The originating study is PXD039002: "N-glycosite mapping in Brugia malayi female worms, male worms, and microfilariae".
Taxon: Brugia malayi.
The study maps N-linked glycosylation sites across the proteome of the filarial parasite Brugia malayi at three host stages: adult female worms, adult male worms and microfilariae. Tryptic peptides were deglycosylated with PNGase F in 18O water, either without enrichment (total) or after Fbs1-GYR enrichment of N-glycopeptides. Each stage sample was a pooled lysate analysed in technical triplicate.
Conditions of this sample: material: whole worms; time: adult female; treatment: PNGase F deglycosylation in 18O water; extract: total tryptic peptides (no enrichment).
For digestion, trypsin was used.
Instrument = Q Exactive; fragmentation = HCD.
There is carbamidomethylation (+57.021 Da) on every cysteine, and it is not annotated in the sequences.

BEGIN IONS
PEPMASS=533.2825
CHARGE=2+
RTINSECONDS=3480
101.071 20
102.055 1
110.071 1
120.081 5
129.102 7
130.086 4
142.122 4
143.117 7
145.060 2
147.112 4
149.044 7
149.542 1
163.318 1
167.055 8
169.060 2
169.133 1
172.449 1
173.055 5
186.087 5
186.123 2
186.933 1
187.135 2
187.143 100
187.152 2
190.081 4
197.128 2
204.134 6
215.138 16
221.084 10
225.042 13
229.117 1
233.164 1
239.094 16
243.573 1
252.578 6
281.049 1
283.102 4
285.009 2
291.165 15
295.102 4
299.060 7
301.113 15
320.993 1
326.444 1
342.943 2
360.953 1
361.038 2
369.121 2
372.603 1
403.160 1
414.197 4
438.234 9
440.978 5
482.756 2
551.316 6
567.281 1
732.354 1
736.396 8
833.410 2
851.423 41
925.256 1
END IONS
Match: TLDGQLFSGK 99%
Modified residues: none | Elemental formula: C47H76N12O16 | Error: +0.2 ppm | Backbone bonds with an ion: 8 of 9 | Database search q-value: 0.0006
Labelled peaks: a2 at 187.143, y8 at 851.423, imm(Q) at 101.071, b2 at 215.138, DGQ internal at 301.113, y3 at 291.165, y4 at 438.234, y7 at 736.396, y1-18 at 129.102, y2 at 204.134, y5 at 551.316, imm(F) at 120.081, GQ internal at 186.087, DG internal at 173.055, y1-17 at 130.086, y1 at 147.112, LDGQ internal at 414.197, y9(2+) at 482.756, y2-18 at 186.123, b2-18 at 197.128, SG internal at 145.060, y8-18 at 833.410, LD internal at 229.117